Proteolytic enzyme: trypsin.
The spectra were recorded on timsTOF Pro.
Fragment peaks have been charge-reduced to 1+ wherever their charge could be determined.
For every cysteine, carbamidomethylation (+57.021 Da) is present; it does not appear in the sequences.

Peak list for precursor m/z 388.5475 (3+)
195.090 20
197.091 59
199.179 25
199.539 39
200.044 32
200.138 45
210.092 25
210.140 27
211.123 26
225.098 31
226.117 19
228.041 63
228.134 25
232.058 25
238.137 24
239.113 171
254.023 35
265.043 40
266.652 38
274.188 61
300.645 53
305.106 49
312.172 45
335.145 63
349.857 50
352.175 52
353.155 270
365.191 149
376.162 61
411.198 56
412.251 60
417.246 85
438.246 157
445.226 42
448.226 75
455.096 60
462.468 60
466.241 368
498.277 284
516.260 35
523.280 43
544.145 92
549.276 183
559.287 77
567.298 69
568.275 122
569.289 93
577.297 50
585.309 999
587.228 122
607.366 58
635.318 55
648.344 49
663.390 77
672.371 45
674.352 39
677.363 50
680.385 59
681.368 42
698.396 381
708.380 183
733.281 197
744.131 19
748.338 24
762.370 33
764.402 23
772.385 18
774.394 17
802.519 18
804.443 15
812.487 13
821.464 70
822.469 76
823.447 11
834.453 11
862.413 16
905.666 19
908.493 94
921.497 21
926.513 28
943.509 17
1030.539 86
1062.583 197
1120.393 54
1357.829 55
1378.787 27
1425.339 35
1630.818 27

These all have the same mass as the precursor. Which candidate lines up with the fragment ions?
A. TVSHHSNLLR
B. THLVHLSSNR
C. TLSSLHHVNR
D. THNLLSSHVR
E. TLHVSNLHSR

D, namely THNLLSSHVR.

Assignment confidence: high
Matched peaks: 274.188 -> y(2), 498.277 -> y(4), 585.309 -> y(5), 698.396 -> y(6), 1062.583 -> y(9), 239.113 -> b(2), 353.155 -> b(3), 466.241 -> b(4), 567.298 -> y(5)-H2O, 568.275 -> y(5)-NH3, 680.385 -> y(6)-H2O, 681.368 -> y(6)-NH3, 908.493 -> y(8)-NH3, 523.280 -> y(9)-NH3 2+, 335.145 -> b(3)-H2O, 448.226 -> b(4)-H2O, 648.344 -> b(6)-H2O, 211.123 -> a(2), 438.246 -> a(4), 200.138 -> NL-CO internal, 225.098 -> SH internal, 228.134 -> NL internal, 365.191 -> HNL internal, 411.198 -> SSHV internal